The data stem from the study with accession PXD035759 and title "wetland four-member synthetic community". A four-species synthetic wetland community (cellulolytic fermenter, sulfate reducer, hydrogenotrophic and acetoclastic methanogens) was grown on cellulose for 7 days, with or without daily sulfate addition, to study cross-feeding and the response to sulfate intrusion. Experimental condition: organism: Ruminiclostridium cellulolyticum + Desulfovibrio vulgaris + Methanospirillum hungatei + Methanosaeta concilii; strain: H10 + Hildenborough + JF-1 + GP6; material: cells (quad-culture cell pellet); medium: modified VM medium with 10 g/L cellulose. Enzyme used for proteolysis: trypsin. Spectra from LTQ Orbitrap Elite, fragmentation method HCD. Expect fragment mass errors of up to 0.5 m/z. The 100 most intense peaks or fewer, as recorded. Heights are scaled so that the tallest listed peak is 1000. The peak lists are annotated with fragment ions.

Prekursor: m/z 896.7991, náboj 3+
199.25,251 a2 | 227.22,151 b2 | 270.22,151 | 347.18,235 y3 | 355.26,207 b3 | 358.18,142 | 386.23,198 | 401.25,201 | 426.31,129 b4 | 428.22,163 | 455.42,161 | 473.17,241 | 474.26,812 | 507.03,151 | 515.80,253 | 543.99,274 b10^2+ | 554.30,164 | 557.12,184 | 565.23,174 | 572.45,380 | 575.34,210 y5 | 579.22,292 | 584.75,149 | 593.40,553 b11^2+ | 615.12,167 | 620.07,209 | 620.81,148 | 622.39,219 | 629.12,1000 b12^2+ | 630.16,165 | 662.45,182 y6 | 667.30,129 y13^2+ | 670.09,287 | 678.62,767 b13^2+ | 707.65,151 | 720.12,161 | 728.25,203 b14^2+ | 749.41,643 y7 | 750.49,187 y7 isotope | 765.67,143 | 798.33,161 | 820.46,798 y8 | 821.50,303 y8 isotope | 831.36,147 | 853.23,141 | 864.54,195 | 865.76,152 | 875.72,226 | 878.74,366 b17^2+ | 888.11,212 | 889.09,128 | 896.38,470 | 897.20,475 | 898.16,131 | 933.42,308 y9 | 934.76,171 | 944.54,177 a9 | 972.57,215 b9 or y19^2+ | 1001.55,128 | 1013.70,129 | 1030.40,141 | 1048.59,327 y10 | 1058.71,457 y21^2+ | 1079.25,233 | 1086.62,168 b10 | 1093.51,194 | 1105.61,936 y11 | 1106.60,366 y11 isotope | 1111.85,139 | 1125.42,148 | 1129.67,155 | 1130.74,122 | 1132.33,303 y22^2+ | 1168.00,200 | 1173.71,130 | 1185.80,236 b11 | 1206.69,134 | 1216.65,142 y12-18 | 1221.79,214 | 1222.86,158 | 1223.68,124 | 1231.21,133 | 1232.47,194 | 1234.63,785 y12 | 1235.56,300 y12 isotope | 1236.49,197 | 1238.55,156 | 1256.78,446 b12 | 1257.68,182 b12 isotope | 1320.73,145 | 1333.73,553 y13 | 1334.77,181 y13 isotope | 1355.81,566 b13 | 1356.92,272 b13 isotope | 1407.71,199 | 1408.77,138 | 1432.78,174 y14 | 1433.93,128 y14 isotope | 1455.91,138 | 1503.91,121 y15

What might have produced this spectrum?
1. LIQAFGDRANVAVVEGDIASSIDAEK | 99%

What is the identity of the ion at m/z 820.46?
The peak at m/z 820.46 is y8: the last 8 residues (ASSIDAEK), charge 1+.

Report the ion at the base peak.
Peak m/z 629.12 -> b12^2+: the first 12 residues (LIQAFGDRANVA), charge 2+.